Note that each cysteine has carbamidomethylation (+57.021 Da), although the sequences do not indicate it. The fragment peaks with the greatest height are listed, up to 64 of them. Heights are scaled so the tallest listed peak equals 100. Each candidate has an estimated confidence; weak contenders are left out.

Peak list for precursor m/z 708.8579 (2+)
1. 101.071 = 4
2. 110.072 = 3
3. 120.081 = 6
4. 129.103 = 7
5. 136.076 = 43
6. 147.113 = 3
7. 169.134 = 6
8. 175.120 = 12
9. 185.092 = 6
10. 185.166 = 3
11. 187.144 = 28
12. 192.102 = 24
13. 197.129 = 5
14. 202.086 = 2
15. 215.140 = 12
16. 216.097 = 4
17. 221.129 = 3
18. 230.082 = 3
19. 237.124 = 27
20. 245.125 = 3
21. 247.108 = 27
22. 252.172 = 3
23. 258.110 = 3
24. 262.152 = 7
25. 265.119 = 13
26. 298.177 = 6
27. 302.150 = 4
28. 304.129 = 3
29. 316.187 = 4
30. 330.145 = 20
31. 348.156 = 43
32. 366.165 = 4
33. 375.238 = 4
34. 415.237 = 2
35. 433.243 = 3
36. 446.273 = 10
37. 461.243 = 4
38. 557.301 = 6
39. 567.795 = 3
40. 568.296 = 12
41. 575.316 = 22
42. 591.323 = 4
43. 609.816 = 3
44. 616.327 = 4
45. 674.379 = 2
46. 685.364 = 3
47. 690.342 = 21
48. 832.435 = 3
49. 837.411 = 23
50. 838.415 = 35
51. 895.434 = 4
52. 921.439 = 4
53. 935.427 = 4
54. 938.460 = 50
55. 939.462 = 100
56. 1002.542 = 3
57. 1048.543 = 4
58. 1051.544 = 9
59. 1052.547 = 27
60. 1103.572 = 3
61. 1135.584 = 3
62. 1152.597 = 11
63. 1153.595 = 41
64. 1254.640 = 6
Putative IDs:
1. YTTITFDEAISR 99%
Mods: none | Elemental formula: C63H97N15O22 | Bonds covered: 10 of 11 | Measured neutral mass: 1415.701 Da | Order not shown by the fragments: Y1-T2
Peak labels:
1. 101.071 = 4 [unknown]
2. 110.072 = 3 [unknown]
3. 120.081 = 6 [immonium F]
4. 129.103 = 7 [unknown]
5. 136.076 = 43 [immonium Y]
6. 147.113 = 3 [unknown]
7. 169.134 = 6 [unknown]
8. 175.120 = 12 [y1]
9. 185.092 = 6 [unknown]
10. 185.166 = 3 [unknown]
11. 187.144 = 28 [int(TI-CO)]
12. 192.102 = 24 [unknown]
13. 197.129 = 5 [int(TI-H2O)]
14. 202.086 = 2 [unknown]
15. 215.140 = 12 [int(TI)]
16. 216.097 = 4 [unknown]
17. 221.129 = 3 [unknown]
18. 230.082 = 3 [unknown]
19. 237.124 = 27 [a2]
20. 245.125 = 3 [y2-NH3]
21. 247.108 = 27 [b2-H2O]
22. 252.172 = 3 [unknown]
23. 258.110 = 3 [unknown]
24. 262.152 = 7 [y2]
25. 265.119 = 13 [b2]
26. 298.177 = 6 [int(TTI-H2O)]
27. 302.150 = 4 [unknown]
28. 304.129 = 3 [unknown]
29. 316.187 = 4 [int(TTI)]
30. 330.145 = 20 [unknown]
31. 348.156 = 43 [b3-H2O]
32. 366.165 = 4 [b3]
33. 375.238 = 4 [y3]
34. 415.237 = 2 [unknown]
35. 433.243 = 3 [unknown]
36. 446.273 = 10 [y4]
37. 461.243 = 4 [b4-H2O]
38. 557.301 = 6 [y5-H2O]
39. 567.795 = 3 [y10-H2O(2+)]
40. 568.296 = 12 [unknown]
41. 575.316 = 22 [y5]
42. 591.323 = 4 [unknown]
43. 609.816 = 3 [unknown]
44. 616.327 = 4 [unknown]
45. 674.379 = 2 [unknown]
46. 685.364 = 3 [unknown]
47. 690.342 = 21 [y6]
48. 832.435 = 3 [unknown]
49. 837.411 = 23 [y7]
50. 838.415 = 35 [unknown]
51. 895.434 = 4 [unknown]
52. 921.439 = 4 [y8-NH3]
53. 935.427 = 4 [unknown]
54. 938.460 = 50 [y8]
55. 939.462 = 100 [unknown]
56. 1002.542 = 3 [unknown]
57. 1048.543 = 4 [unknown]
58. 1051.544 = 9 [y9]
59. 1052.547 = 27 [unknown]
60. 1103.572 = 3 [unknown]
61. 1135.584 = 3 [unknown]
62. 1152.597 = 11 [y10]
63. 1153.595 = 41 [unknown]
64. 1254.640 = 6 [unknown]

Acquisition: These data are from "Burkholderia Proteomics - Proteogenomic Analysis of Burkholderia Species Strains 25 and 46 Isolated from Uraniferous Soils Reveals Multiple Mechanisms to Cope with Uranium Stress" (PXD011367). The sample under study is from Burkholderia sp. H5.7(2011). Conditions of this sample: strain: SRS-46; genome: SAMN08567954; material: cells; treatment: uranyl nitrate; dose: 1000 µM uranium; time: 1 day; medium: 4 M medium with 0.04% yeast extract. Digestion enzyme: trypsin. Acquisition instrument: Q Exactive.